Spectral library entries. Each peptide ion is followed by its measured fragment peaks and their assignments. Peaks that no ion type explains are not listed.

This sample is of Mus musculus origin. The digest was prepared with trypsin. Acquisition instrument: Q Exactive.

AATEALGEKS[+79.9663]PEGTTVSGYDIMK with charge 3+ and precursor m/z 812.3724
129.102 ... 100 "y1-H2O"
302.134 ... 51 "internal-ATE"
426.198 ... 47 "b5-H2O"
726.347 ... 46 "y6"
278.153 ... 44 "y2"
912.448 ... 41 "y8"
231.097 ... 41 "internal-TE"
355.160 ... 41 "b4-H2O"
226.118 ... 37 "b3-H2O"
244.129 ... 30 "b3"
423.150 ... 29 "internal-SGYD"
444.207 ... 29 "b5"
1466.676 ... 28 "y14-H3PO4"
284.122 ... 27 "internal-PEG"
1013.494 ... 27 "y9"
147.113 ... 27 "y1"
1171.560 ... 26 "y11"
143.081 ... 26 "b2"
539.284 ... 25 "b6-H2O"
391.237 ... 24 "y3"
1397.662 ... 24 "y13"
373.171 ... 23 "b4"
173.128 ... 21 "internal-TV-CO"
240.133 ... 20 "internal-EK-H2O"
506.264 ... 20 "y4"
213.086 ... 19 "internal-TE-H2O"
199.108 ... 17 "internal-PE-CO"
203.102 ... 17 "internal-TT"
136.075 ... 16 "immonium Y"
315.166 ... 15 "internal-GEK"
130.086 ... 15 "y1-NH3"
185.091 ... 14 "internal-TT-H2O"
297.156 ... 13 "internal-GEK-H2O"
557.294 ... 13 "b6"
173.092 ... 12 "internal-AT"
428.252 ... 12 "internal-LGEK"
201.122 ... 12 "internal-TV"
258.144 ... 12 "internal-EK"
201.087 ... 11 "internal-EA"
336.119 ... 11 "internal-GYD"
155.081 ... 10 "internal-AT-H2O"
171.113 ... 10 "internal-LG"
227.101 ... 10 "internal-PE"
How sure: 99%

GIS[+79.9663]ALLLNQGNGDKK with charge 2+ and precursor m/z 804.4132
311.171 ... 100 "b4-H3PO4"
1086.590 ... 87 "y10"
973.505 ... 79 "y9"
424.255 ... 75 "b5-H3PO4"
860.422 ... 71 "y8"
537.338 ... 68 "b6-H3PO4"
240.134 ... 51 "b3-H3PO4"
129.102 ... 34 "y1-H2O"
618.321 ... 29 "y6"
275.208 ... 28 "y2"
143.118 ... 24 "a2"
1199.672 ... 23 "y11"
755.425 ... 23 "precursor-H3PO4(2+)"
650.422 ... 19 "b7-H3PO4"
1069.553 ... 19 "y10-NH3"
843.394 ... 18 "y8-NH3"
956.477 ... 16 "y9-NH3"
147.112 ... 16 "y1"
746.383 ... 15 "y7"
729.353 ... 13 "y7-NH3"
171.112 ... 13 "b2"
130.086 ... 13 "y1-NH3"
352.126 ... 12 "internal-IS[+79.9663]A"
409.147 ... 11 "b4"
1270.708 ... 11 "y12"
670.371 ... 10 "y13-H3PO4(2+)"
561.295 ... 9 "y5"
1068.577 ... 6 "y10-H2O"
227.174 ... 5 "internal-LL"
338.110 ... 5 "b3"
842.407 ... 5 "y8-H2O"
955.497 ... 5 "y9-H2O"
How sure: 99%